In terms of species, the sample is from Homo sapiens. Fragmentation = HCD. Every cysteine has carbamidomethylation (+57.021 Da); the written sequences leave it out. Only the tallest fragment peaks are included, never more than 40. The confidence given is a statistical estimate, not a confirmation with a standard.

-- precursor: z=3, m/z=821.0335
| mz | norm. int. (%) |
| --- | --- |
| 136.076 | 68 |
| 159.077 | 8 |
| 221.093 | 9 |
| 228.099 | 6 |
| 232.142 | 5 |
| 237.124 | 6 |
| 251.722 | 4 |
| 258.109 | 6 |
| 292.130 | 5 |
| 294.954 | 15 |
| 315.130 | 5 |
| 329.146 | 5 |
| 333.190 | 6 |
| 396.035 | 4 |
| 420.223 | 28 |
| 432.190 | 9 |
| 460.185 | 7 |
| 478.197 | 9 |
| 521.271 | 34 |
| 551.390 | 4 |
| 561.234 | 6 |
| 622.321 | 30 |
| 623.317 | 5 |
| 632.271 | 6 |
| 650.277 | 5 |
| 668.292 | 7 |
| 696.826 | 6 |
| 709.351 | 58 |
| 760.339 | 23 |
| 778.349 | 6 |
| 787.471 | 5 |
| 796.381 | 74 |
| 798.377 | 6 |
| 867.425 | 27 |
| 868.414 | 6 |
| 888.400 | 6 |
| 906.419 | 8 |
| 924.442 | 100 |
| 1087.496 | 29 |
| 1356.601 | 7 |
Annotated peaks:
- y(2) +GR, 232.142
- y(3) +T, 333.190
- y(4) +S, 420.223
- y(5) +T, 521.271
- y(6) +T, 622.321
- y(7) +S, 709.351
- y(8) +S, 796.381
- y(9) +A, 867.425
- y(10) +G, 924.442
- y(11) +Y, 1087.496
- b(2) +GT, 159.077
- b(7), 668.292
- y(15)-NH3, 1356.601
- y(16)-NH3^2, 760.339
- y(18)-H2O^2, 888.400
- b(3)-H2O, 228.099
- b(4)-H2O, 315.130
- b(5)-H2O, 478.197
- b(7)-H2O, 650.277
- internal YG, 221.093
- internal QE, 258.109
- internal YGA, 292.130
- internal AQE, 329.146
- Imm-Y, 136.076
Suggested sequence: GTSSYTAQEYGAGTYGASSTTSTGR (very high)
Intensity explained: 84% | Bonds covered: 12 of 24 | Measured neutral mass: 2460.079 Da